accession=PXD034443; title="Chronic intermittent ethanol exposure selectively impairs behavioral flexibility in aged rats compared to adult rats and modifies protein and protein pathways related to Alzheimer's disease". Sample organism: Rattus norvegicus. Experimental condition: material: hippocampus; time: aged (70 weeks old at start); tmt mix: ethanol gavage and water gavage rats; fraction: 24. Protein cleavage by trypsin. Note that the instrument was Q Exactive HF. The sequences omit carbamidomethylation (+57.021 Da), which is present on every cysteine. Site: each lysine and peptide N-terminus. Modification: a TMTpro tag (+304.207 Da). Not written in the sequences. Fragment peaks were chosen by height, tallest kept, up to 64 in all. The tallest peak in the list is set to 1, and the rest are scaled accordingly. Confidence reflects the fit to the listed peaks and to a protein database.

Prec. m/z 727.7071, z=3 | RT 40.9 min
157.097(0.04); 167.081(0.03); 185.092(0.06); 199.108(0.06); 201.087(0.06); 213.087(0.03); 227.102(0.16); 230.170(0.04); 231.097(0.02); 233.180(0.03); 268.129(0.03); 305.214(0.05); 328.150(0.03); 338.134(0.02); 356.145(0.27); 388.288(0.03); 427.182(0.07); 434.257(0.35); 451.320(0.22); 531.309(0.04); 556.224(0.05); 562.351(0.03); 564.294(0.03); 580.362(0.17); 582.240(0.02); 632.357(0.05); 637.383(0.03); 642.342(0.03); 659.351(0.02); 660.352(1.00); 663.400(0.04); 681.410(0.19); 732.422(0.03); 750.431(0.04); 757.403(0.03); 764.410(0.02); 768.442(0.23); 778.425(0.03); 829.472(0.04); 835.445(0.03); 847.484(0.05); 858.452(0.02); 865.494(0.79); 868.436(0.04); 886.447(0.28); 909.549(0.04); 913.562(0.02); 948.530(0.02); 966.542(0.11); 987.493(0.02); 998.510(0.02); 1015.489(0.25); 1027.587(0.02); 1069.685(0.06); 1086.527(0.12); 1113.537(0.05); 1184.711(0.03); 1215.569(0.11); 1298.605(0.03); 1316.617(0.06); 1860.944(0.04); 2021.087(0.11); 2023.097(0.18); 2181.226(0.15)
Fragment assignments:
int(PS-CO) 157.10
int(PS-H2O) 167.08
int(PS) 185.09
int(TP) 199.11
int(EA) 201.09
int(ET-H2O) 213.09
int(PE) 227.10
int(ET) 231.10
cleaved tag 305.21
int(ETP) 328.15
int(EPE-H2O) 338.13
int(EPE) 356.15
int(PEEA) 427.18
b1 434.26
y1 451.32
b2 531.31
int(PEEAE) 556.22
y2-H2O 562.35
y2 580.36
int(PEPEE) 582.24
a3 632.36
b3-H2O 642.34
b3 660.35
y3-H2O 663.40
y3 681.41
y4-H2O 750.43
b4 757.40
y4 768.44
y5-H2O 847.48
a5 858.45
y5 865.49
b5-H2O 868.44
b5 886.45
y6-H2O 948.53
y6 966.54
a6 987.49
b6 1015.49
b7 1086.53
b8 1215.57
b9-H2O 1298.61
b9 1316.62
Hits: {"EPEPEEAETPSTEK": 0.99}
Modified residues: only the fixed ones; Calculated mass: 2180.0982 Da; Intensity explained: 83%; Cleavages seen: 13 of 13; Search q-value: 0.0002; Measured neutral mass: 2180.099 Da; Order not fixed by the main ion series: none